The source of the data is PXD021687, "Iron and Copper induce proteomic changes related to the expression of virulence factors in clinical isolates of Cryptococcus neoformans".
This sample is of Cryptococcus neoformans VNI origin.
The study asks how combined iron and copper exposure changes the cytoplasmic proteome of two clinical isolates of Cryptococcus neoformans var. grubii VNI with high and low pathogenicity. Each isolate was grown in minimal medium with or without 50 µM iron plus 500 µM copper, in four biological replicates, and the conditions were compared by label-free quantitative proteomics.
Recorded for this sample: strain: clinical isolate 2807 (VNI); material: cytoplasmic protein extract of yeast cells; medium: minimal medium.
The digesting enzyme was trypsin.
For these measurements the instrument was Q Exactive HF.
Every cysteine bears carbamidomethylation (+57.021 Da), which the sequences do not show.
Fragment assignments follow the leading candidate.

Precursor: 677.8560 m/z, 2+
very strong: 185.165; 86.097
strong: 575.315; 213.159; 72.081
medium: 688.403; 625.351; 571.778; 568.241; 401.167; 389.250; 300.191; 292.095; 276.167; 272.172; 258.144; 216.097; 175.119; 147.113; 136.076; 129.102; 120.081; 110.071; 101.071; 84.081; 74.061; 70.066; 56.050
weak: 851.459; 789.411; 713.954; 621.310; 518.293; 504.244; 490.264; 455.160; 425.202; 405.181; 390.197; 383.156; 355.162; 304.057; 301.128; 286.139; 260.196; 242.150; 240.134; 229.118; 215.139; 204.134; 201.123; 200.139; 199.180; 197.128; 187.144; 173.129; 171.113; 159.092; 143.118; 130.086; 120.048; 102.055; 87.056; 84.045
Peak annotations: 72.081 (imm(V)) | 74.061 (imm(T)) | 84.045 (imm(E-H2O)) | 86.097 (imm(L/I)) | 102.055 (imm(E)) | 136.076 (imm(Y)) | 143.118 (internal-LG-CO) | 171.113 (internal-LG) | 175.119 (y1) | 185.165 (a2) | 187.144 (internal-IT-CO) | 197.128 (internal-IT-H2O) | 213.159 (b2) | 215.139 (internal-IT) | 276.167 (y2) | 292.095 (internal-SGM(ox)) | 300.191 (b3) | 389.250 (y3) | 455.160 (internal-SGM(ox)Y) | 504.244 (b5) | 518.293 (y4) | 571.778 (y10++) | 575.315 (y5) | 621.310 (y11++) | 688.403 (y6) | 851.459 (y7)
Putative peptide: LVSGM(ox)YLGEITR (0.99)
Elemental formula: C59H99N15O19S
Calculated monoisotopic mass: 1353.6962 Da
Precursor error: +0.9 ppm
Share of listed intensity explained: 67%
From protein: Phosphotransferase (CNAG_03769, J9VNK3)
Residues: 294-305
Protein's organism: Cryptococcus neoformans
Order not shown by the fragments: G4-M5